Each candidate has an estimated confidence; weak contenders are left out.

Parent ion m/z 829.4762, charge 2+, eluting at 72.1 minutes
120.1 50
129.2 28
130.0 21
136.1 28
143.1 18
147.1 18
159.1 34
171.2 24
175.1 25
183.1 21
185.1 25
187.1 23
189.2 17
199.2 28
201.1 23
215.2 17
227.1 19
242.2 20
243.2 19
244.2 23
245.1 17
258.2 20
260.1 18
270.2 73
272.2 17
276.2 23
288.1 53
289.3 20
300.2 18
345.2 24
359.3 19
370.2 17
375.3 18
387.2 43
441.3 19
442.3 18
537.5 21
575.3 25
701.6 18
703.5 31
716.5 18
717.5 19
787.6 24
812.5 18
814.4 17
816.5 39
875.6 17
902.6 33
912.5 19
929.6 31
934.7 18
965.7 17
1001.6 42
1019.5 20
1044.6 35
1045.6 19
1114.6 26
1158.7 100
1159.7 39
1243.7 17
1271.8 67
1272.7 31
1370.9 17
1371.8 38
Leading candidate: STVVINDLLQSIVTR [0.99]
Modified residues: none; Monoisotopic mass: 1656.9410 Da; Intensity explained: 47%; Bond coverage: 12 of 14; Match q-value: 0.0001; Observed mass: 1656.938 Da
Peak assignments: b2-H2O at 171.2; y1 at 175.1; b2 at 189.2; y2-H2O at 258.2; a3 at 260.1; b3-H2O at 270.2; y2 at 276.2; b3 at 288.1; a4 at 359.3; b4-NH3 at 370.2; y3 at 375.3; b4 at 387.2; y5 at 575.3; y6 at 703.5; a8 at 814.4; y7 at 816.5; y8 at 929.6; y9 at 1044.6; y9 13C at 1045.6; y10 at 1158.7; y10 13C at 1159.7; y11 at 1271.8; y11 13C at 1272.7; y12 at 1370.9

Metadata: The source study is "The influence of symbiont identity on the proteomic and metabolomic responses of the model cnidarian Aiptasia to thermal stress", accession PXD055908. Origin (species): Exaiptasia diaphana. Sample conditions: material: host tissue fraction (symbionts removed). The digest was prepared with trypsin. How were the spectra acquired? On Orbitrap Fusion Lumos, using HCD. Expect fragment mass errors of up to 0.5 m/z.